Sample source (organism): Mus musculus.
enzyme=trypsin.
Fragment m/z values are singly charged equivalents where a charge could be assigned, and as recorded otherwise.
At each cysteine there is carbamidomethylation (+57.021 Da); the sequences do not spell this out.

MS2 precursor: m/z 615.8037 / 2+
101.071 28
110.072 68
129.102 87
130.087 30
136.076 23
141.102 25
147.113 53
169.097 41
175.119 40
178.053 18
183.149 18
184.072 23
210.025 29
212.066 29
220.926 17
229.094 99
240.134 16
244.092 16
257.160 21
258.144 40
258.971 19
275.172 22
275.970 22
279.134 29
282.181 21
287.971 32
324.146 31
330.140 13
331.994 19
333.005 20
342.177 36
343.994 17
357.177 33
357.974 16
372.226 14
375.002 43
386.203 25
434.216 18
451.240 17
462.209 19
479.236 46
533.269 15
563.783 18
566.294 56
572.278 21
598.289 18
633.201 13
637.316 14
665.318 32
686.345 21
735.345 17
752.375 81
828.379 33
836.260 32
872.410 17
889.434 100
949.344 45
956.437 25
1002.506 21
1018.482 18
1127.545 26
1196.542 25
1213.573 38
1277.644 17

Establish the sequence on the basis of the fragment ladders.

With m/z 615.8037 and charge 2+, the precursor has a neutral mass of 1229.593 Da.

The y ladder begins at 19.018 (water plus a proton) and is read from the C-terminus:
y1 147.113: +128.095 = K
y2 275.172: +128.059 = Q
y4 566.294: +291.122 = a gap (could be Q + Y, in either order)
y5 752.375: +186.081 = W
y6 889.434: +137.059 = H
Mass difference, last y ion to MH+: 341.17 = residues left unassigned

The b series goes from the N-terminus, and its starting value is a proton (1.007):
b2 229.094: +228.087 = a gap (could be M + P, or N + N, in either order)
b3 342.177: +113.083 = L/I
b4 479.236: +137.059 = H
b5 665.318: +186.082 = W
b6 828.379: +163.061 = Y
b7 956.437: +128.058 = Q
Last b ion to MH+ minus water: 256.15 = a gap (could be K + Q, in either order)

Reading, N- to C-terminus: {228.087}LHWYQQK (unresolved stretches are given as masses). Read L as L or I.

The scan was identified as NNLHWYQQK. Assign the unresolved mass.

- NN: calculated 228.086, observed 228.087
Peptide mass: 1229.594 Da (calculated).

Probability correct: 99%
Peak assignments: 101.071 Imm-Q, 110.072 Imm-H, 129.102 y1-H2O, 130.087 y1-NH3, 136.076 Imm-Y, 147.113 y1, 212.066 b2-NH3, 229.094 b2, 257.160 y2-H2O, 258.144 y2-NH3, 275.172 y2, 324.146 internal HW, 342.177 b3, 386.203 y3-NH3, 451.240 a4, 462.209 b4-NH3, 479.236 b4, 566.294 y4, 637.316 a5, 665.318 b5, 735.345 y5-NH3, 752.375 y5, 828.379 b6, 872.410 y6-NH3, 889.434 y6, 956.437 b7